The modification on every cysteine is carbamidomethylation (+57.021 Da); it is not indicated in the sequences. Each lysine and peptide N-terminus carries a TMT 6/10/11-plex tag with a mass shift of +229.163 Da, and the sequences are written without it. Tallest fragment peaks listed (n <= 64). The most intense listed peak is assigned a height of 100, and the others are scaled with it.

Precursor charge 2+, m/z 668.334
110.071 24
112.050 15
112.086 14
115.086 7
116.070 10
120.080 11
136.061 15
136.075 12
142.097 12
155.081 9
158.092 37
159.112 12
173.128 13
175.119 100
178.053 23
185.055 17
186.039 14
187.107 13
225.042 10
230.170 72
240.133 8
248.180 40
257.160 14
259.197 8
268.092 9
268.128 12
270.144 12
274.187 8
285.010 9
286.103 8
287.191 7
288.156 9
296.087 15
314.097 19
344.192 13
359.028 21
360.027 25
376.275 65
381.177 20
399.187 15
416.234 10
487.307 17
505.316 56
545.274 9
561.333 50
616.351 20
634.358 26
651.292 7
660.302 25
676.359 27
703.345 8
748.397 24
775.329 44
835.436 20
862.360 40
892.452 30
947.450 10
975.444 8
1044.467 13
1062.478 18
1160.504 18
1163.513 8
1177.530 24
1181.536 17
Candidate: GEEDN[Deamidated]SLSVR, 0.99
Cleavages seen: 9 of 9 | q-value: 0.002 | From protein: CD82 antigen (CD82, P27701) | Residues: 180-189 | Species: Homo sapiens | Neutral mass: 1334.653 Da
Ion assignments:
* 175.119 = y1
* 230.170 = whole tag
* 561.333 = y5
* 775.329 = b5
* 862.360 = b6
* 158.092 = y1-NH3
* 676.359 = y6
* 660.302 = b4
* 1062.478 = b8
* 257.160 = y2-NH3
* 112.086 = imm(R-NH3)
* 1044.467 = b8-H2O
* 344.192 = y3-NH3
* 270.144 = internal SLS-H2O
* 947.450 = a7
* 416.234 = b2
* 545.274 = b3
* 288.156 = internal SLS
* 975.444 = b7
* 274.187 = y2
* 259.197 = a1
* 287.191 = b1

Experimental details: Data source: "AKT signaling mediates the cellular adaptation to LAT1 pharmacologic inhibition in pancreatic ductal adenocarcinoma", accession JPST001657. Source species: Homo sapiens. Peptides were produced with trypsin as the protease. Acquisition was done on Q Exactive.